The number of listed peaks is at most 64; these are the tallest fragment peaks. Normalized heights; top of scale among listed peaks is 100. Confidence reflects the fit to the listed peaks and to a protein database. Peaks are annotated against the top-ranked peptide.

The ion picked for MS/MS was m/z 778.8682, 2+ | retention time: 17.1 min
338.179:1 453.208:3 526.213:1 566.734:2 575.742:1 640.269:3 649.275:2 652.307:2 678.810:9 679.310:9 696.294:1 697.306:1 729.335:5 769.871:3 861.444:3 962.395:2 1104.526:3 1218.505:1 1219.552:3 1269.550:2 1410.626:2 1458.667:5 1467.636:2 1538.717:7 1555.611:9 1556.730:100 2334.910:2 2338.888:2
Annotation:
  338.179 b3
  453.208 b4
  566.734 b11-H2O++
  575.742 b11++
  640.269 b12-H2O++
  649.275 b12++
  678.810 y12++
  679.310 y12++ iso1
  696.294 b7
  729.335 y13++
  769.871 prec-H2O++
  861.444 y7
  962.395 b9
  1104.526 y10
  1219.552 y11
  1410.626 b13
  1556.730 prec
Assignment: VTHDGADHETSFLK
ID confidence: secure
PTMs: none | Monoisotopic mass: 1555.7267 Da | Explained intensity: 82% | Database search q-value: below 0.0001 | Measured neutral mass: 1555.722 Da | Order not fixed by the main ion series: G5-D7, H8-E9, T10-S11

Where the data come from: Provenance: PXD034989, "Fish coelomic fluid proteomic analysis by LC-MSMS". The protein sample was treated with trypsin for digestion. Acquisition was done on timsTOF Pro.